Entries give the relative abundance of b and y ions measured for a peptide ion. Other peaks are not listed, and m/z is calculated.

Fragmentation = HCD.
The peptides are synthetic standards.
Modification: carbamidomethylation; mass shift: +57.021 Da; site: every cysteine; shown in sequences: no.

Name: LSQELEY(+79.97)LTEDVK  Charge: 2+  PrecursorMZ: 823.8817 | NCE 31
1189.539 [100] (y9)
947.412 [63] (y7)
1076.455 [62] (y8)
591.298 [42] (y5)
458.225 [36] (b4)
704.383 [36] (y6)
246.181 [31] (y2)
147.113 [27] (y1)
1318.581 [26] (y10)
361.208 [23] (y3)
490.251 [18] (y4)
201.123 [15] (b2)
329.182 [13] (b3)
595.273 [11] (y9^2)
943.381 [5] (b7)

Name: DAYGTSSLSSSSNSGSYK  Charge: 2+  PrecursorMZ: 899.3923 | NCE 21
1003.433 [100] (y10)
806.360 [70] (y16^2)
916.401 [48] (y9)
1290.581 [40] (y13)
1203.549 [31] (y12)
1116.517 [30] (y11)
829.369 [26] (y8)
724.829 [20] (y15^2)
882.384 [20] (b9)
1448.650 [20] (y15)
508.204 [19] (b5)
742.337 [19] (y7)
795.352 [18] (b8)
407.156 [13] (b4)
350.135 [12] (b3)
1391.629 [12] (y14)
595.236 [10] (b6)
454.230 [9] (y4)
541.262 [9] (y5)
682.268 [9] (b7)
310.176 [8] (y2)
655.305 [8] (y6)
147.113 [6] (y1)
696.318 [4] (y14^2)
969.416 [4] (b10)
187.071 [3] (b2)
397.208 [3] (y3)
1344.555 [3] (b14)
645.794 [2] (y13^2)
841.879 [2] (y17^2)
1056.448 [2] (b11)
1257.523 [2] (b13)
1488.609 [2] (b16)
1651.672 [2] (b17)
1143.480 [1] (b12)
1611.713 [1] (y16)

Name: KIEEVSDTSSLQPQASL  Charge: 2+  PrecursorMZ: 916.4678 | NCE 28
515.282 [100] (y5)
1317.653 [51] (b12)
599.340 [11] (b5)
1189.595 [11] (b11)
807.404 [10] (b15^2)
1076.511 [8] (b10)
643.341 [6] (y6)
801.399 [6] (b7)
850.921 [6] (b16^2)
219.134 [5] (y2)
902.447 [4] (b8)
290.171 [3] (y3)
418.230 [3] (y4)
659.330 [3] (b12^2)
371.229 [2] (b3)
500.271 [2] (b4)
989.479 [2] (b9)
132.102 [1] (y1)

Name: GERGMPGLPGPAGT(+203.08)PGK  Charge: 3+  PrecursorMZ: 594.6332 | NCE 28
798.393 [100] (b8)
492.753 [37] (y9^2)
301.187 [21] (y3)
685.309 [21] (b7)
399.700 [15] (b8^2)
984.500 [13] (y9)
415.716 [10] (y7^2)
531.234 [8] (b5)
830.425 [8] (y7)
952.467 [7] (b10)
887.447 [6] (y8)
400.194 [4] (b4)
147.113 [3] (y1)
343.158 [3] (b7^2)
448.226 [3] (b9^2)
204.134 [2] (y2)
476.737 [2] (b10^2)
662.336 [2] (y5)
1120.557 [2] (b12)
733.373 [1] (y6)

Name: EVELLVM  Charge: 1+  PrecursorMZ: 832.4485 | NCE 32
358.161 [100] (b3)
471.245 [68] (b4)
229.118 [40] (b2)
584.329 [21] (b5)
249.127 [9] (y2)

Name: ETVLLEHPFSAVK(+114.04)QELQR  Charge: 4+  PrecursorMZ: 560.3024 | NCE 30
673.363 [100] (y5)
708.883 [64] (y11^2)
599.320 [62] (y14^3)
545.304 [58] (y4)
458.254 [46] (y6^2)
416.262 [36] (y3)
637.015 [35] (y15^3)
915.501 [31] (y6)
898.476 [29] (y14^2)
175.119 [23] (y1)
561.625 [22] (y13^3)
303.178 [21] (y2)
507.788 [20] (y7^2)
777.413 [15] (y12^2)
231.098 [14] (b2)
841.934 [14] (y13^2)
518.611 [13] (y12^3)
670.037 [9] (y16^3)
955.018 [7] (y15^2)
330.166 [5] (b3)
586.823 [5] (y9^2)
660.357 [5] (y10^2)
1014.569 [5] (y7)
1172.638 [5] (y9)
337.185 [4] (y5^2)
472.925 [3] (y11^3)
543.307 [3] (y8^2)
533.782 [2] (b9^2)
1085.606 [2] (y8)
1416.759 [2] (y11)

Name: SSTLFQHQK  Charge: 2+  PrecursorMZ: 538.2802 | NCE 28
687.357 [100] (y5)
147.113 [63] (y1)
800.441 [53] (y6)
451.248 [36] (y7^2)
901.489 [35] (y7)
412.230 [22] (y3)
540.289 [17] (y4)
175.071 [16] (b2)
400.724 [14] (y6^2)
494.764 [13] (y8^2)
275.171 [12] (y2)
276.119 [10] (b3)